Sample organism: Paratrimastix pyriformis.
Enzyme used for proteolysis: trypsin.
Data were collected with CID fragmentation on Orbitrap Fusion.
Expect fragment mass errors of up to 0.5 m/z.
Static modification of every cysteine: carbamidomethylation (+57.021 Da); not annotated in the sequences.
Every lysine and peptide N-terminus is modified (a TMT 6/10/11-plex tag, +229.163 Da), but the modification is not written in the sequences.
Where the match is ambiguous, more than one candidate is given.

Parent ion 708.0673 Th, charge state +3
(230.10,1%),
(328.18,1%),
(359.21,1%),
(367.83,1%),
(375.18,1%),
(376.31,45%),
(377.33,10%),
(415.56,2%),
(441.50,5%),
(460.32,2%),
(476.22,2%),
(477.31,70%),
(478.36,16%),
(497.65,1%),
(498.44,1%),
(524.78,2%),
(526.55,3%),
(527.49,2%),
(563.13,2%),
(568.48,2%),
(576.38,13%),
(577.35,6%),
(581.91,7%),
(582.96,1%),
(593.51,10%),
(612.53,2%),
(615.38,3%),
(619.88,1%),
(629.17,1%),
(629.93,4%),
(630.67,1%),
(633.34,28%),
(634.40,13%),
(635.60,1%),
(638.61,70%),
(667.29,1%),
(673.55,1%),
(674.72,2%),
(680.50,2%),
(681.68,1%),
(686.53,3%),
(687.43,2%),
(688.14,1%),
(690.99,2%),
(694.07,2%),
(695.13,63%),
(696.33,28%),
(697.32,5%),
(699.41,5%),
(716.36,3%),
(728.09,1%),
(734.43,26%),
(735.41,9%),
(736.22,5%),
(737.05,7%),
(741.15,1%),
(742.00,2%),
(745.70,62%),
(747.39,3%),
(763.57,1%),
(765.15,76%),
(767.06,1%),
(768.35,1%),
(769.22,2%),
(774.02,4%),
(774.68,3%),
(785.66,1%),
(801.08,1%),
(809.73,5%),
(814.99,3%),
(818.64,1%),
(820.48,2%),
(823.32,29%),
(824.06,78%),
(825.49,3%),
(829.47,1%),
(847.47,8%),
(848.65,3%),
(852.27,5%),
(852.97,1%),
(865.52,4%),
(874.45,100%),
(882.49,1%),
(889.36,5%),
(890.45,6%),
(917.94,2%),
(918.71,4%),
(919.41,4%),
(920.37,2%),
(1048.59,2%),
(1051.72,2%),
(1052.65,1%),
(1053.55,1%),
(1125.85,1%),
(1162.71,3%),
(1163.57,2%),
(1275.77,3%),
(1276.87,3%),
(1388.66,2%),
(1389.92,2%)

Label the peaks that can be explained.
{"y1 +K": 376.31, "y2 +T": 477.31, "y3 +V": 576.38, "y4 +G": 633.34, "y5 +T": 734.43, "y6 +I": 847.47, "b5": 820.48, "b6 +V": 919.41, "b7^2+ +E": 524.78, "b8^2+ +N": 581.91, "b9 +L": 1275.77, "b9^2+": 638.61, "b10^2+ +I": 695.13, "b11^2+ +T": 745.70, "b12^2+ +G": 774.02, "b13^2+ +V": 823.32, "b14^2+ +T": 874.45, "y4-H2O": 615.38, "y9-H2O^2+": 593.51, "b12-H2O^2+": 765.15, "y1 iso1": 377.33, "y2 iso1": 478.36, "y3 iso1": 577.35, "y4 iso1": 634.40, "y5 iso1": 735.41, "y6 iso1": 848.65, "b6 iso1": 920.37, "b9 iso1": 1276.87}

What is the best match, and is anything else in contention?
#1 TLCSEVENLITGVTK, probability 99%

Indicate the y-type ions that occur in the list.
y1, y2, y3, y4, y5 and y6.